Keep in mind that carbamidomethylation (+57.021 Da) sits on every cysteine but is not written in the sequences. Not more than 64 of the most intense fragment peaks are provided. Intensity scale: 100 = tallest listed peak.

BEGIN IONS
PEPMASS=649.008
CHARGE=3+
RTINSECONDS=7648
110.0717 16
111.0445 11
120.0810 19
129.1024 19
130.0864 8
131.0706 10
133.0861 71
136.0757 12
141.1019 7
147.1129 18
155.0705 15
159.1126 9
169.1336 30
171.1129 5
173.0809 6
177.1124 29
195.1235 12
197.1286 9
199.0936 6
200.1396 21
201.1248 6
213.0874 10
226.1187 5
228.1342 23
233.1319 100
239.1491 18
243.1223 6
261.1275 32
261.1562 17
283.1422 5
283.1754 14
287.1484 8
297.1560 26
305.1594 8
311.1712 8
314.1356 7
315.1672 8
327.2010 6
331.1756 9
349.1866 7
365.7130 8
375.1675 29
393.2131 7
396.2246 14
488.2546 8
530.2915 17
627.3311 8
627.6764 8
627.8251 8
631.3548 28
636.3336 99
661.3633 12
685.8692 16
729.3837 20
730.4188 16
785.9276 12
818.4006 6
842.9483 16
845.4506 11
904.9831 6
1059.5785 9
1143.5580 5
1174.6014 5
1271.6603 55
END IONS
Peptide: M(+15.99)INLSVPDTIDERAINK
Conf.: firm, 99%
Matched intensity: 59%; From protein: Plastin-3 (PLS3, P13797); Residues: 169-185; Neutral mass: 1944.002 Da; Order not shown by the fragments: M1-I2, T9-I10, E12-I15
Fragment annotation: 129.10 y1-H2O | 130.09 y1-NH3 | 147.11 y1 | 197.13 b2-CH4SO | 200.14 internal IN-CO | 201.12 internal LS | 213.09 internal PD | 228.13 internal IN | 233.13 a2 | 261.13 b2 | 261.16 y2 | 297.16 internal NLS-H2O | 311.17 b3-CH4SO | 314.14 internal PDT | 315.17 internal NLS | 365.71 y6^2+ | 375.17 b3 | 488.25 b4 | 530.29 y9^2+ | 627.33 y11-H2O^2+ | 627.68 p-CH4SO^3+ | 627.83 y11-NH3^2+ | 636.33 y11^2+ | 685.87 y12^2+ | 729.38 y13^2+ | 730.42 y6 | 785.93 y14^2+ | 845.45 y7 | 1059.58 y9 | 1174.60 y10 | 1271.66 y11

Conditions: The sample analysed here came from Homo sapiens. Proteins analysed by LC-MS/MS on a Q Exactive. The sample: method: Q Exactive, LC-MS/MS. Digestion was done with trypsin. Ion dissociation was performed by HCD.